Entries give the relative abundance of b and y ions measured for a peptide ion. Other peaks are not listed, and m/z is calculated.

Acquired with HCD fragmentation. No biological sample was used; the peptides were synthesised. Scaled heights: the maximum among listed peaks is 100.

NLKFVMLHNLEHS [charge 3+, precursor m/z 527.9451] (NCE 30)
```text
    (106.0499 14) y1
    (228.1343 28) b2
    (243.1088 34) y2
    (356.2292 6) b3
    (368.6723 46) y6++
    (372.1514 11) y3
    (425.2143 7) y7++
    (485.2354 13) y4
    (490.7346 18) y8++
    (492.2784 15) b8++
    (503.2976 8) b4
    (540.2687 19) y9++
    (549.2999 16) b9++
    (599.2784 45) y5
    (602.3661 15) b5
    (605.8419 11) b10++
    (613.8030 76) y10++
    (670.3632 44) b11++
    (677.8505 100) y11++
    (733.4066 18) b6
    (734.3925 19) y12++
    (736.3373 45) y6
    (846.4906 17) b7
    (849.4213 15) y7
    (980.4619 19) y8
    (983.5495 6) b8
    (1079.5303 8) y9
    (1226.5986 6) y10
```

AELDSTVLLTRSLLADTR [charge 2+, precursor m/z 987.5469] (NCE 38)
```text
    (175.1190 12) y1
    (201.0870 9) b2
    (276.1666 100) y2
    (314.1711 1) b3
    (391.1936 1) y3
    (429.1980 4) b4
    (462.2307 1) y4
    (575.3148 1) y5
    (617.2777 1) b6
    (688.3988 1) y6
    (716.3461 1) b7
    (773.4516 15) y14++
    (775.4308 4) y7
    (830.9650 1) y15++
    (887.5071 3) y16++
    (1399.7792 1) b13
    (1512.8632 1) b14
    (1583.9003 1) b15
    (1698.9272 26) b16
```

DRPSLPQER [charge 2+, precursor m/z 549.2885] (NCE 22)
```text
    (175.1190 6) y1
    (272.1353 10) b2
    (413.7245 3) y7++
    (491.7751 100) y8++
    (569.3042 2) b5
    (826.4418 16) y7
    (923.4581 7) b8
```